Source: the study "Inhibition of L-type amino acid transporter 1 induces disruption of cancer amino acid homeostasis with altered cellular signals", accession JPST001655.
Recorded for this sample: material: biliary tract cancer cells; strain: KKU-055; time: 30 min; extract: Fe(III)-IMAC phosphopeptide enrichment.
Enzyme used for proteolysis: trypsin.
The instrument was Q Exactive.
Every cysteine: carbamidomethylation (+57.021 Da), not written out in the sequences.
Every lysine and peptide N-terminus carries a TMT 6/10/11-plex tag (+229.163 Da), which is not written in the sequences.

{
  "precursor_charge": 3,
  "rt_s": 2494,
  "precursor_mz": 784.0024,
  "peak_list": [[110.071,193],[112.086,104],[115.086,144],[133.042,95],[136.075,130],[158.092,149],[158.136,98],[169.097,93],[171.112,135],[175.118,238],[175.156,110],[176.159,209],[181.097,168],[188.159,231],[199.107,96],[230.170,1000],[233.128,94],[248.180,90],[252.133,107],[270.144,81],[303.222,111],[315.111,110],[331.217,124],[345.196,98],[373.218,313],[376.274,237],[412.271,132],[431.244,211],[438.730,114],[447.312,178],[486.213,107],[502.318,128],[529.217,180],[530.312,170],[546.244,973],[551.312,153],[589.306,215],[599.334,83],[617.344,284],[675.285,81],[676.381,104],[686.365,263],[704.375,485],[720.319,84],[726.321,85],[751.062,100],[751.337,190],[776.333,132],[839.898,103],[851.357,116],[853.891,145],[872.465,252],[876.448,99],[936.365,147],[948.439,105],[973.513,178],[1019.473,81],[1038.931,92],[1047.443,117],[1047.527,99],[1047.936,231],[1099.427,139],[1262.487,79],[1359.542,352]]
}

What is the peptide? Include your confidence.
1. THT[Phospho]GERPYYCTEPGCGR [very likely, 90%]
2. T[Phospho]HTGERPYYCTEPGCGR [long shot, 5%]
Same sequence; the site is what is uncertain.

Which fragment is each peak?
110.071: immonium H; 112.086: immonium R-NH3; 133.042: immonium C(cam); 136.075: immonium Y; 158.092: y1-NH3; 175.118: y1; 230.170: whole tag; 303.222: a1; 315.111: PGC internal; 331.217: b1; 529.217: y5-NH3; 546.244: y5; 551.312: b3-H3PO4; 675.285: y6; 751.337: precursor-H3PO4^3; 776.333: y7; 851.357: y14^2; 853.891: b12-H3PO4^2; 936.365: y8; 1099.427: y9; 1262.487: y10; 1359.542: y11

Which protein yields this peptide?
Zinc finger protein 143 (ZNF143, P52747), residues 350 to 366.

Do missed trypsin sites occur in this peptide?
None were missed.

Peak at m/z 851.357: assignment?
The peak at m/z 851.357 is assigned to y14^2, which represents the last 14 residues (GERPYYCTEPGCGR), charge 2+.